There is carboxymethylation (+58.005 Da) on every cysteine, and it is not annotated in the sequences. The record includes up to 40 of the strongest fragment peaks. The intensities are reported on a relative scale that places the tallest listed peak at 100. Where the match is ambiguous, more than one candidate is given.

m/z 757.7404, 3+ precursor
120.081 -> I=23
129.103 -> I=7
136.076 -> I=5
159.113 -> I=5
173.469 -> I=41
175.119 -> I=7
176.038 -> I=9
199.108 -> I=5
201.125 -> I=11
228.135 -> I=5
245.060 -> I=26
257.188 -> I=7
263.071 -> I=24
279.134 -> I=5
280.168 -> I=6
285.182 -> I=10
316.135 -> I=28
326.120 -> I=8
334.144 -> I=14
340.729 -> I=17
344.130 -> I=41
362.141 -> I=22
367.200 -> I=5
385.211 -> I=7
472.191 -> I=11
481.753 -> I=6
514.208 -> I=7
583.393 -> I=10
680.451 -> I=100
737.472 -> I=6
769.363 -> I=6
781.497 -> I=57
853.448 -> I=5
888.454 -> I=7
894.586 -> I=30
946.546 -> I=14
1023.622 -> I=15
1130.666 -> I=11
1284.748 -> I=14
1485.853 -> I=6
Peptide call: [Formyl]-M[Oxidation]SVQPTVSLGGFEITPPVVLR, probability 80%; or M[Oxidation]S[Formyl]VQPTVSLGGFEITPPVVLR, probability 5%
From protein: Nucleophosmin (NPM1, P06748)
Location: 81-101
Precursor neutral mass: 2270.199 Da
Peak identities (best match):
- y_1 +R, 175.12
- y_5, 583.39
- y_6 +P, 680.45
- y_6++, 340.73
- y_7 +T, 781.50
- y_8 +I, 894.59
- y_9 +E, 1023.62
- y_12 +GGF, 1284.75
- b_1 +[Formyl]-M[Oxidation], 176.04
- b_2 +S, 263.07
- b_3 +V, 362.14
- y_18-H2O++, 946.55
- b_2-H2O, 245.06
- b_3-H2O, 344.13
- b_4-H2O, 472.19
- b_7-H2O, 769.36
- a_3, 334.14
- PT internal, 199.11
- TV internal, 201.13
- VQ internal, 228.14
- PTVS internal, 385.21
- immonium F, 120.08

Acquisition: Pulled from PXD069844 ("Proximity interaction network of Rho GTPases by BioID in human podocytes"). Biological source: Homo sapiens. Recorded for this sample: material: immortalized podocytes, streptavidin pulldown; treatment: BioID bait Cdc42; genotype: wild type. Protease: trypsin. Mass spectrometer: Orbitrap Fusion.